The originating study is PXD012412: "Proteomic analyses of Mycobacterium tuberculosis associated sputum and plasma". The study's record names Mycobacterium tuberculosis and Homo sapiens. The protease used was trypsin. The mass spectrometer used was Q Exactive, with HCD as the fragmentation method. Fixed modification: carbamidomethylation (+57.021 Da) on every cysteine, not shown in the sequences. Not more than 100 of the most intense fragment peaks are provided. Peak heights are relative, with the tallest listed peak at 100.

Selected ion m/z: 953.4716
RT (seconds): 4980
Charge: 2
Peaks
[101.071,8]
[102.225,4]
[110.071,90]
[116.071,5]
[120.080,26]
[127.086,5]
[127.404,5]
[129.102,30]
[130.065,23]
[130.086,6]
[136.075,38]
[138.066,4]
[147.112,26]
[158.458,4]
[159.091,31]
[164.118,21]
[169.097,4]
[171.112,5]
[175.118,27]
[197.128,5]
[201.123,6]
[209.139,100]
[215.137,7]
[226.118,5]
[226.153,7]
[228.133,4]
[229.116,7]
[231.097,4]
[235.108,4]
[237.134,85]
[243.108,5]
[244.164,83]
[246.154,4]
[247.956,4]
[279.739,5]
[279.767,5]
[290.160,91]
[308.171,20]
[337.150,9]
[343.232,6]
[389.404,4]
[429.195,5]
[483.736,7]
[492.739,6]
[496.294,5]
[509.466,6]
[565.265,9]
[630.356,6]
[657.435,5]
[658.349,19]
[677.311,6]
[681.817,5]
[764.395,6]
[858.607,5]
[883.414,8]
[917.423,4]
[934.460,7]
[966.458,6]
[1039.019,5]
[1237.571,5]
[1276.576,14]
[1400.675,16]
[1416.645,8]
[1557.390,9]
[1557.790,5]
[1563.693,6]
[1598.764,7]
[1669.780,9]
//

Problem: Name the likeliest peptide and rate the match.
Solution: HVAPTETFTYEWTVPK
Est. probability: 0.99

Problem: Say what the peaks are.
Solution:
- Imm-H, 110.071
- Imm-F, 120.080
- y1-H2O+, 129.102
- y1-NH3+, 130.086
- Imm-Y, 136.075
- y1+, 147.112
- Imm-W, 159.091
- int(AP), 169.097
- int(VA), 171.112
- int(VP), 197.128
- int(TV), 201.123
- a2+, 209.139
- y2-H2O+, 226.153
- int(TE), 231.097
- b2+, 237.134
- y2+, 244.164
- b3-H2O+, 290.160
- b3+, 308.171
- y3+, 343.232
- int(PTET), 429.195
- b9-H2O++, 483.736
- b9++, 492.739
- b10-H2O++, 565.265
- y5+, 630.356
- int(PTETFT), 677.311
- b8+, 883.414
- b9-H2O+, 966.458
- b11+, 1276.576
- y11+, 1400.675
- b13+, 1563.693
- y13+, 1598.764
- y14+, 1669.780

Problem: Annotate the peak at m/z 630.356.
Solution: m/z 630.356: y5+, the last 5 residues (WTVPK), charge 1+.

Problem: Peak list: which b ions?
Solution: b2, b3, b8, b9, b11 and b13.